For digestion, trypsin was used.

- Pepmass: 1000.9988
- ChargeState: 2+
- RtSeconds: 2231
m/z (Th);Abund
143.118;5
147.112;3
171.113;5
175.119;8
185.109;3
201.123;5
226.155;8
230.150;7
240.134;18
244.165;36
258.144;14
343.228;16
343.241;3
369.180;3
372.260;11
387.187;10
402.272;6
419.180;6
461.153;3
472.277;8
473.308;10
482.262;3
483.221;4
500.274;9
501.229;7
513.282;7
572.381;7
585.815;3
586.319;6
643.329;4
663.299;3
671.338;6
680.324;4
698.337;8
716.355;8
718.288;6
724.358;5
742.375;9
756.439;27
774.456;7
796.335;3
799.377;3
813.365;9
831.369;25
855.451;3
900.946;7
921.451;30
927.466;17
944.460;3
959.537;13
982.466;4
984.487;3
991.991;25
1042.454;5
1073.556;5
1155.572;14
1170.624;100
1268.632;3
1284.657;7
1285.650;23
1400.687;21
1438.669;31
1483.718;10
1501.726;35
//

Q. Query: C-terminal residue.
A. Lysine, i.e. K.

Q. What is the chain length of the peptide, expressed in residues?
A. Number of residues: 19.

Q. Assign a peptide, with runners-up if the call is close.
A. LSGLETDDPNGGAW(+15.99)VTKPK
Confidence: 85%

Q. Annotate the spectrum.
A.
1170.624: y11
244.165: y2
1501.726: y14
756.439: y6-H2O
831.369: b8
991.991: precursor-H2O++
1285.650: y12
1400.687: y13
240.134: b3-H2O
258.144: b3
959.537: y9
372.260: y3
473.308: y4
387.187: int SGLE
1483.718: y14-H2O
500.274: b5
813.365: b8-H2O
742.375: y14-H2O++
716.355: b7
226.155: y2-H2O
698.337: b7-H2O
472.277: a5
900.946: y17++
774.456: y6
230.150: a3
572.381: y5
171.113: int GL
143.118: int GL-CO
201.123: b2
1042.454: b10
1073.556: y10
643.329: y12++
944.460: y18++
585.815: y11++
482.262: b5-H2O
147.112: y1
461.153: int ETDD
1268.632: y12-NH3